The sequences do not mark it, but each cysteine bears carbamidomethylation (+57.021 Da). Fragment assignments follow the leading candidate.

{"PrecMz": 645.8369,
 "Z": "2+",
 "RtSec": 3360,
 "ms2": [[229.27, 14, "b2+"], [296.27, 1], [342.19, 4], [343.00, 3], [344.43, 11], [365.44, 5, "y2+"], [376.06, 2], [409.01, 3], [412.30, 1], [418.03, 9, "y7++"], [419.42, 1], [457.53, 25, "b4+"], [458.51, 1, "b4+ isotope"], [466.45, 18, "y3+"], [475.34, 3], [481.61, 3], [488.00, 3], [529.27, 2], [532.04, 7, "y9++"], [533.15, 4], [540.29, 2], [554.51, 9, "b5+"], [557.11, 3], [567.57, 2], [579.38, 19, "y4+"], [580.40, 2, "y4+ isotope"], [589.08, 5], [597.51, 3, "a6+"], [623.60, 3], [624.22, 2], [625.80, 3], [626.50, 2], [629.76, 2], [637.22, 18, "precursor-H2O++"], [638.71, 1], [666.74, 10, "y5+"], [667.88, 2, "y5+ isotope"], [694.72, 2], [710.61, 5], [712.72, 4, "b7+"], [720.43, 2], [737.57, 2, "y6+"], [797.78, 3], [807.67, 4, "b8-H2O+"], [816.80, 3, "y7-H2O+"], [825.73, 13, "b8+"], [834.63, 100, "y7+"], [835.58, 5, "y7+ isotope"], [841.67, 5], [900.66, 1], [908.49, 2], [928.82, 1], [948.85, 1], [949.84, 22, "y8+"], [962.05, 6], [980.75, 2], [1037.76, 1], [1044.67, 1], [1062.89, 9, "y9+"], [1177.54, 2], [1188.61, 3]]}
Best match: LDIDPASITW(+3.99)R
Probability: 85%
Modifications: oxidation to kynurenine on W10 | Calculated mass: 1289.6616 Da | Share of listed intensity explained: 75% | Bonds covered: 8 of 10 | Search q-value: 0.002 | Observed mass: 1289.659 Da

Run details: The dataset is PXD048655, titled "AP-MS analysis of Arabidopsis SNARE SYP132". The specimen is from Arabidopsis thaliana. Experimental condition: material: plasma membrane fraction, GFP-trap co-immunoprecipitate. The protease here was trypsin. Mass spectrometer: LTQ Orbitrap Elite. Fragmentation method: CID. Fragments were measured at unit resolution, so match them within 0.5 m/z.